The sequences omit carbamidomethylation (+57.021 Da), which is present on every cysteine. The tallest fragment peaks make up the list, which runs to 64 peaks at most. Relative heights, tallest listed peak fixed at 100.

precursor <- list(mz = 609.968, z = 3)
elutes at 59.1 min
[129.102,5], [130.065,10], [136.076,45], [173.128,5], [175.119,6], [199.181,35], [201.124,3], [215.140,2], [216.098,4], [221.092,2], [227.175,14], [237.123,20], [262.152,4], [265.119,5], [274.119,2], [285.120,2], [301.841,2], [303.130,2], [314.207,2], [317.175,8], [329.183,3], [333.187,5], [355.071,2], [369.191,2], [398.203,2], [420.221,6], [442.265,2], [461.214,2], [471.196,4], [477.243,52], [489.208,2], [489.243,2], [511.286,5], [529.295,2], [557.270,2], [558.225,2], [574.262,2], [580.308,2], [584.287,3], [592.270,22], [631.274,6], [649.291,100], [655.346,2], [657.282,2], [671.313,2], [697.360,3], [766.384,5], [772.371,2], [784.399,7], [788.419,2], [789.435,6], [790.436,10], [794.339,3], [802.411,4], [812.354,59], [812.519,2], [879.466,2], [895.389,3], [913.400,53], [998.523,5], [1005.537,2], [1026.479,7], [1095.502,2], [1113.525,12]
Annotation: y_1 (175.12), y_2 (262.15), y_3 (333.19), y_4 (420.22), y_5 (477.24), y_6 (592.27), y_7 (649.29), y_8 (812.35), y_9 (913.40), y_10 (1026.48), y_11 (1113.53), y_11++ (557.27), b_2 (227.18), b_3 (314.21), b_5 (442.27), b_6 (529.30), b_8 (802.41), y_6-H2O (574.26), y_7-H2O (631.27), y_8-H2O (794.34), y_9-H2O (895.39), y_11-H2O (1095.50), b_6-H2O (511.29), b_7-H2O (697.36), b_8-H2O (784.40), b_10-H2O (998.52), a_2 (199.18), internal LS-CO (173.13), internal LS (201.12), internal IT (215.14), internal SGA (216.10), internal YG (221.09), internal TY-CO (237.12), internal TY (265.12), internal SW (274.12), internal SGAS (303.13), internal LSGA (329.18), Imm-Y (136.08)
Potential peptides: {"LLSGASWSITYGDGSASR": "99%"}
Modified residues: none
Chemical formula: C79H122N22O28
Theoretical neutral mass: 1826.8799 Da
Cleavages seen: 15 of 17
Species: Sordaria macrospora
Neutral mass: 1826.882 Da
Residues whose order the peaks leave open: G4-A5

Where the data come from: Organism: Sordaria macrospora. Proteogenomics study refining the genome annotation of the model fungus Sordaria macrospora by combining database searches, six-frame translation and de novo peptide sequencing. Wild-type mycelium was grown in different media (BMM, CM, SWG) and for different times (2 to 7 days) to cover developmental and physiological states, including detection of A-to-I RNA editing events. The sample was digested using trypsin.